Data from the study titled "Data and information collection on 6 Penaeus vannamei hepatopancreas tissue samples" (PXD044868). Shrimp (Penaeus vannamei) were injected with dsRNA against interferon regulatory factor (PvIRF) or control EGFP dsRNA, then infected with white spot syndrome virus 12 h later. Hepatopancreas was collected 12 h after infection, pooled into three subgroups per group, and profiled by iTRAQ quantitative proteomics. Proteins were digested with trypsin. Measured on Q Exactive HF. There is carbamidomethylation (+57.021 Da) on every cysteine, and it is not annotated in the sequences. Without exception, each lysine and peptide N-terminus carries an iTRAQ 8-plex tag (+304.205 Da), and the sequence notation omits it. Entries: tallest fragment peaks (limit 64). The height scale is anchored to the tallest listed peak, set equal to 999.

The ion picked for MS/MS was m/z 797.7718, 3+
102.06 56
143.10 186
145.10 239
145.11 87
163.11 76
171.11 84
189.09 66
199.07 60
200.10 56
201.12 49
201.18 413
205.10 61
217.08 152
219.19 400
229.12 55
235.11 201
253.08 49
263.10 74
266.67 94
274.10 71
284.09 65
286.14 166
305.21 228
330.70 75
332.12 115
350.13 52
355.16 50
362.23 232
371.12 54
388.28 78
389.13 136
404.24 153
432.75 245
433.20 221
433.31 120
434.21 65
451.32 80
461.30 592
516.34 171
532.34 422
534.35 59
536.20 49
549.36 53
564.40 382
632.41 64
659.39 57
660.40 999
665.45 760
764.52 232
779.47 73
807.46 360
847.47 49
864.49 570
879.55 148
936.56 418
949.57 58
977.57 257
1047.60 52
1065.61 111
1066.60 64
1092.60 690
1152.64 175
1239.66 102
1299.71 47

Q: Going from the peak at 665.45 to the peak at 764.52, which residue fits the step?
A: Gap of 99.07 observed, consistent with residue mass 99.07 for valine (V).

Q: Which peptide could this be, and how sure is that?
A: GVAQFGLDFSEGDVTKL
Match probability: 99%

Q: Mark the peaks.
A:
- b4, 660.40
- y3, 665.45
- b8, 1092.60
- b2, 461.30
- b6, 864.49
- b3, 532.34
- y6, 936.56
- y2, 564.40
- b5, 807.46
- b7, 977.57
- b1, 362.23
- y4, 764.52
- cleaved tag, 305.21
- internal FS, 235.11
- y8, 1152.64
- internal TK-H2O, 516.34
- internal GLD, 286.14
- internal SE, 217.08
- y5, 879.55
- internal SEGD, 389.13
- a2, 433.31
- internal DFS-H2O, 332.12
- y7, 1065.61
- b9, 1239.66
- internal VA, 171.11
- internal DF, 263.10
- a5, 779.47
- internal SEG, 274.10
- internal SE-CO, 189.09
- a4, 632.41
- internal FG, 205.10
- internal SE-H2O, 199.07
- internal TK, 534.35
- a7, 949.57
- immonium E, 102.06
- internal AQ, 200.10
- internal LD, 229.12
- y7-H2O, 1047.60
- internal DFS, 350.13
- internal VT, 201.12
- y9, 1299.71